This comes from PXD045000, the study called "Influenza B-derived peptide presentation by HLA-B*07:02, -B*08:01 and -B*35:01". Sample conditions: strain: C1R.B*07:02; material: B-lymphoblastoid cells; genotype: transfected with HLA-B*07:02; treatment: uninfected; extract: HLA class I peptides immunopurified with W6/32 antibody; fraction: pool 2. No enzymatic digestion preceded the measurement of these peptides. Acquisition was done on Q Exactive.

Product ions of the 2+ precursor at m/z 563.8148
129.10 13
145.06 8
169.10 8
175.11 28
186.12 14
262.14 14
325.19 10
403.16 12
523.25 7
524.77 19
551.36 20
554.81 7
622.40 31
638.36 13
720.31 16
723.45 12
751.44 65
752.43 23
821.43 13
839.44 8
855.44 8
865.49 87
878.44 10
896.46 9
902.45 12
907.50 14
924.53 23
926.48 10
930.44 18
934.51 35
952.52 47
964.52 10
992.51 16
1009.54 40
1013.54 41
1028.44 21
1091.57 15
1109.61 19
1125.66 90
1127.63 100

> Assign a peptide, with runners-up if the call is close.
IPRALAENSGV
Reliability: very strong
Also possible: none in contention

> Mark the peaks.
y2: 175.11
y3: 262.14
y10: 1013.54
b5: 551.36
b6: 622.40
b7: 751.44
b8: 865.49
b9: 952.52
b10: 1009.54
b9-H2O: 934.51
b10-NH3: 992.51
a7: 723.45
a9: 924.53
p-H2O++: 554.81
internal SG: 145.06
internal PRALAE: 638.36

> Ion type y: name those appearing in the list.
y2, y3 and y10.

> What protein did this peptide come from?
T-complex protein 1 subunit theta (CCT8, P50990), residues 448 to 458.